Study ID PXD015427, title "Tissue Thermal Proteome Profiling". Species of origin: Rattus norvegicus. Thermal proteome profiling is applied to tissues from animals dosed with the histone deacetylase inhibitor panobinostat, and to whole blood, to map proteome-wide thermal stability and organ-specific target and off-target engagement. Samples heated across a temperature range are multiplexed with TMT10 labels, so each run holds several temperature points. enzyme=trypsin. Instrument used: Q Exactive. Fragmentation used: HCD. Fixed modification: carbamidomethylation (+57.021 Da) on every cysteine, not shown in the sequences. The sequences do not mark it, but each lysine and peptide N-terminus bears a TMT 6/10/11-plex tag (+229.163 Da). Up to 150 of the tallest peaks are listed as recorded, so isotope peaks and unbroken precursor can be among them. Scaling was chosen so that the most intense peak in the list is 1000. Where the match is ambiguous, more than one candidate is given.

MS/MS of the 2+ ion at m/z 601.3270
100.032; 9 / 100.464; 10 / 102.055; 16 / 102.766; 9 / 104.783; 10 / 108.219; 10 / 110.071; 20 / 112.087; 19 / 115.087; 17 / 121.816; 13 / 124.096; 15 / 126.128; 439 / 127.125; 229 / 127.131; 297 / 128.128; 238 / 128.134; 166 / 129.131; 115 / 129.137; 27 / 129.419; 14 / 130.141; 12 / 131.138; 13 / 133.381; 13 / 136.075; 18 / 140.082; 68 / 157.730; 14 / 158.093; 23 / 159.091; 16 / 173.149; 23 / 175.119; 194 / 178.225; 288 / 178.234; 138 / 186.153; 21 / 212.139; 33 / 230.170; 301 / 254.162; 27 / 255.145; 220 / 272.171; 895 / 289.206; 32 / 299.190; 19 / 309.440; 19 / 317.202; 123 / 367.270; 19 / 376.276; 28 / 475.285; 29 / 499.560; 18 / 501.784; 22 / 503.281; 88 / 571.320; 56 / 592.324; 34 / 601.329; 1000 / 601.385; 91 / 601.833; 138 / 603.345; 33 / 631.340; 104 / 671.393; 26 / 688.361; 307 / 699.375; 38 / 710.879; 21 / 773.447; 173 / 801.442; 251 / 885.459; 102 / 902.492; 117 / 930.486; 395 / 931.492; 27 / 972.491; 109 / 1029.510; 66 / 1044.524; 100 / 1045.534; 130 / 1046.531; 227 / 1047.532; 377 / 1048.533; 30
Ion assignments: [(601.329, "parent(2+)"), (272.171, "y2"), (126.128, "reporter ion"), (930.486, "b6"), (688.361, "b4"), (230.170, "whole tag"), (127.131, "reporter ion"), (801.442, "b5"), (128.128, "reporter ion"), (127.125, "reporter ion"), (255.145, "y2-17"), (175.119, "y1"), (773.447, "a5"), (128.134, "reporter ion"), (601.833, "parent(2+)+i"), (317.202, "b1"), (902.492, "a6"), (129.131, "reporter ion"), (631.340, "b3"), (885.459, "y7"), (503.281, "b2"), (571.320, "y5"), (699.375, "y6"), (592.324, "parent-18(2+)"), (603.345, "a3"), (289.206, "a1"), (475.285, "a2"), (129.137, "reporter ion"), (931.492, "b6+i"), (254.162, "y2-18"), (158.093, "y1-17"), (112.087, "immonium R-17"), (159.091, "immonium W"), (102.055, "immonium E"), (131.138, "reporter ion"), (130.141, "reporter ion")]
Peptide call: SWQGLEPR
P(correct): 90%
Could also be: none close
Formula: C51[13C]4H85N14[15N]O15
Calculated monoisotopic mass: 1200.6454 Da
Error: -5.0 ppm
Share of listed intensity explained: 75%
Bond coverage: 7 of 7
Protein match: 2-(3-amino-3-carboxypropyl)histidine synthase subunit 2 (Dph2, Q568Y2)
Neutral mass: 1200.639 Da